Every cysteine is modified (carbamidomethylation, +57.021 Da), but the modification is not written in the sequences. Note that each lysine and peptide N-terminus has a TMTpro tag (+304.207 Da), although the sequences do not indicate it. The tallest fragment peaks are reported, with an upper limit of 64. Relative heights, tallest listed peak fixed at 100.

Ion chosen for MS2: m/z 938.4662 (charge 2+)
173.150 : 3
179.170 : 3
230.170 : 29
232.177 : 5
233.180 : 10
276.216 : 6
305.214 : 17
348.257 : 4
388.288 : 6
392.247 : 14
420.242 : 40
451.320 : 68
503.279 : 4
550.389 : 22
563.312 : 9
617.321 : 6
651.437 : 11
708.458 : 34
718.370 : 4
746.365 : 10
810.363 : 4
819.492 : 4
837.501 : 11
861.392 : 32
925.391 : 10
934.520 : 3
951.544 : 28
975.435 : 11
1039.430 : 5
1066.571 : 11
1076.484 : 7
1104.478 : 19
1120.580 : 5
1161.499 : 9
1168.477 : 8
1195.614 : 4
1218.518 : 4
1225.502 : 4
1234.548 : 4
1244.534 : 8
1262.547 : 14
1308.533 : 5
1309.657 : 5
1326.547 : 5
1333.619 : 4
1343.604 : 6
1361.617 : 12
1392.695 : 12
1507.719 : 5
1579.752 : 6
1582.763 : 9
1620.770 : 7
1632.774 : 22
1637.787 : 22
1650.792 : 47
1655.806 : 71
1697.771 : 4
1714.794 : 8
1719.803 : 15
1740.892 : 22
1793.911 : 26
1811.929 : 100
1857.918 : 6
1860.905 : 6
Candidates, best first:
  DM(+15.99)NEDNEGTVK (confident, 99%)
PTMs: oxidation on M2
Precursor error: +0.1 ppm
Intensity explained: 47%
Backbone bonds with an ion: 10 of 10
Source protein: Dystrophin (DMD, P11532)
Residues: 1815-1825
Assignments: 451.320 -> y1; 550.389 -> y2; 651.437 -> y3; 708.458 -> y4; 837.501 -> y5; 951.544 -> y6; 1066.571 -> y7; 1195.614 -> y8; 1309.657 -> y9; 420.242 -> b1; 810.363 -> b4; 925.391 -> b5; 1039.430 -> b6; 1168.477 -> b7; 1225.502 -> b8; 1326.547 -> b9; 819.492 -> y5-H2O; 934.520 -> y6-NH3; 1392.695 -> y10-CH4SO; 503.279 -> b2-CH4SO; 617.321 -> b3-CH4SO; 746.365 -> b4-CH4SO; 861.392 -> b5-CH4SO; 975.435 -> b6-CH4SO; 1104.478 -> b7-CH4SO; 1161.499 -> b8-CH4SO; 1262.547 -> b9-CH4SO; 1308.533 -> b9-H2O; 1361.617 -> b10-CH4SO; 392.247 -> a1; 305.214 -> cleaved tag

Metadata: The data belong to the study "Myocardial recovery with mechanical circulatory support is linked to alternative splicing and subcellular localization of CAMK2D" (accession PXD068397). Species of origin: Homo sapiens. The proteins underwent trypsin digestion. The instrument used was Q Exactive HF-X. Fragments with a clear isotope pattern were recalculated as singly charged ions.